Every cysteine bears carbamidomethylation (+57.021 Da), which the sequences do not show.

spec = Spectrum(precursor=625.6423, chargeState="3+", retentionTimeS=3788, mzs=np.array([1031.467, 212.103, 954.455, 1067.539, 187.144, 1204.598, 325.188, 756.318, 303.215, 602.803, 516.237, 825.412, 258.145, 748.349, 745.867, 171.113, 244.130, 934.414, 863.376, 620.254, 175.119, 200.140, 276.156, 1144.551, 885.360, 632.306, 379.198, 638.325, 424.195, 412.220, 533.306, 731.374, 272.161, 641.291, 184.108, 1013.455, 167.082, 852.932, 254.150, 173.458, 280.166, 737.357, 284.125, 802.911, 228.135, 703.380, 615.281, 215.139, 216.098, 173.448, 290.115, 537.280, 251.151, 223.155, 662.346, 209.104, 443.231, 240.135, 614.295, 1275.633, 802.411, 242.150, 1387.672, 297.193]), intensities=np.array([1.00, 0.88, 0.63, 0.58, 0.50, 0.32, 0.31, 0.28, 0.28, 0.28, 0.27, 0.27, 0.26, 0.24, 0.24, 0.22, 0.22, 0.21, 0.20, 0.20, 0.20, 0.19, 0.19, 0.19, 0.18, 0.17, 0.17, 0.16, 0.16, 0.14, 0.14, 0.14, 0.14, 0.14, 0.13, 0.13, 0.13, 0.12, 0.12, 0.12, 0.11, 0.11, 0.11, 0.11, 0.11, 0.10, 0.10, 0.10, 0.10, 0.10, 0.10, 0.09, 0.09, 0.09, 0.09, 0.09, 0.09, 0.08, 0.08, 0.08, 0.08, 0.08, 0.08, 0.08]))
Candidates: {"PNIYSGVLPADKNDDEK": "almost certain"}
Formula: C81H127N21O30 | Theoretical neutral mass: 1873.9058 Da | Precursor mass error: -0.4 ppm | Matched intensity: 44% | Backbone bonds with an ion: 11 of 16 | Organism: Fusobacterium nucleatum
Fragment matches: a2 at 184.108, b2 at 212.103, internal SGV at 244.130, y2-18 at 258.145, y2 at 276.156, internal PAD at 284.125, a3 at 297.193, b3 at 325.188, internal PADK at 412.220, y9^2 at 516.237, b6-18 at 614.295, b6-17 at 615.281, y5 at 620.254, b6 at 632.306, internal PADKND at 641.291, a7 at 703.380, b7 at 731.374, y6 at 748.349, y7 at 863.376, y8 at 934.414, y9-18 at 1013.455, y9 at 1031.467, y10 at 1144.551, y13 at 1387.672

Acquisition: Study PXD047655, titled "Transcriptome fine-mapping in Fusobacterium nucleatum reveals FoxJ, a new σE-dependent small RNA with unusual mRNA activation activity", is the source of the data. The analysed material came from Fusobacterium nucleatum subsp. nucleatum ATCC 23726. Recorded for this sample: strain: ATCC 23726; material: cells; genome: NZ_CP028109.1. The peptides come from proteins digested with trypsin. The mass spectrometer used was Orbitrap Fusion, with HCD as the fragmentation method.